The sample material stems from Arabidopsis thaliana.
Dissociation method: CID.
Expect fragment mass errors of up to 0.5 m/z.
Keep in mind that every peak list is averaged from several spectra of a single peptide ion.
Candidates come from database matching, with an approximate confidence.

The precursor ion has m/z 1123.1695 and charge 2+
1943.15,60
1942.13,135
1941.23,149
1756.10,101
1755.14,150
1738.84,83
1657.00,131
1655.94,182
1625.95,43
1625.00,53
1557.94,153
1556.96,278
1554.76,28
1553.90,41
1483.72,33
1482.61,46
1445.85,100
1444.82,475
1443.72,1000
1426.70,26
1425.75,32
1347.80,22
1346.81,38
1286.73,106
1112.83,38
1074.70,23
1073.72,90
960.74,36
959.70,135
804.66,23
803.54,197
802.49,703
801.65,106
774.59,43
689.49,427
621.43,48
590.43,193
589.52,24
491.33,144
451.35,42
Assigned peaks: y1 451.35 | y3 621.43 | y7 959.70 | y8 1073.72 | y10 1346.81 | y11 1443.72 | y12 1556.96 | y13 1655.94 | y14 1755.14 | b1 491.33 | b2 590.43 | b3 689.49 | b4 802.49 | b8 1286.73 | b11 1553.90 | b12 1625.00 | y11-H2O 1425.75 | a4 774.59 | b4 13C 803.54 | y7 13C 960.74 | y8 13C 1074.70 | y10 13C 1347.80 | y11-H2O 13C 1426.70 | y11 13C 1444.82 | b11 13C 1554.76 | y12 13C 1557.94 | b12 13C 1625.95 | y13 13C 1657.00 | y14 13C 1756.10
Possible sequences:
1. [iTRAQ8plex]-WVVLPSWNPVAAIGK[iTRAQ8plex], 99%
Formula: C94[13C]14H169N25[15N]2O24
Bond coverage: 10 of 14
Source protein: Rubisco accumulation factor 1.2, chloroplastic (RAF1.2, Q9SR19)
Organism: Arabidopsis thaliana